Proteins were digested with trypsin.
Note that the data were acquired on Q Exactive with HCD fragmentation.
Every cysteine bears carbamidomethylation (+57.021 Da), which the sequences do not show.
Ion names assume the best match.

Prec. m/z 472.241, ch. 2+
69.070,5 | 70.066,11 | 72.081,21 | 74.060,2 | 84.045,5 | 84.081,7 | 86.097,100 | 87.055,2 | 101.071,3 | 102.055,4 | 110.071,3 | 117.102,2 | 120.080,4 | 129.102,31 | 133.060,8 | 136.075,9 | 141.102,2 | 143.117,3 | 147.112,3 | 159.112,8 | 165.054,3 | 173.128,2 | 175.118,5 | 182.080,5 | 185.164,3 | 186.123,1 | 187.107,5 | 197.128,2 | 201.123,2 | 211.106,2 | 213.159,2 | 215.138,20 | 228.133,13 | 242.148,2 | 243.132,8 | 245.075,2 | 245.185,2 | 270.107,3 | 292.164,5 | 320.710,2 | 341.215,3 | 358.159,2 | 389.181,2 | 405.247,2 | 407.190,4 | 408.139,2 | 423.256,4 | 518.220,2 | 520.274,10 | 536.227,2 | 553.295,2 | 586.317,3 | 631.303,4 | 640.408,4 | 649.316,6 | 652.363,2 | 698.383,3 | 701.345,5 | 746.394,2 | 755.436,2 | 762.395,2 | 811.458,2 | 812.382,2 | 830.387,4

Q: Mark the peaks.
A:
mz,ion
84.05,immonium E-H2O
84.08,immonium K-NH3
86.10,immonium L/I
102.06,immonium E
136.08,immonium Y
182.08,y(1)+
215.14,a(2)+
243.13,b(2)+
245.08,ED internal
292.16,YK internal
358.16,b(3)+
405.25,y(3)-H2O+
407.19,y(6)-NH3++
408.14,EDY internal
423.26,y(3)+
520.27,DYKI internal
536.23,EDYK internal
586.32,y(4)+
631.30,b(5)-H2O+
649.32,b(5)+
701.35,y(5)+
762.40,b(6)+
812.38,y(6)-H2O+
830.39,y(6)+

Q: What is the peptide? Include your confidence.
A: IEDYKIY, 0.99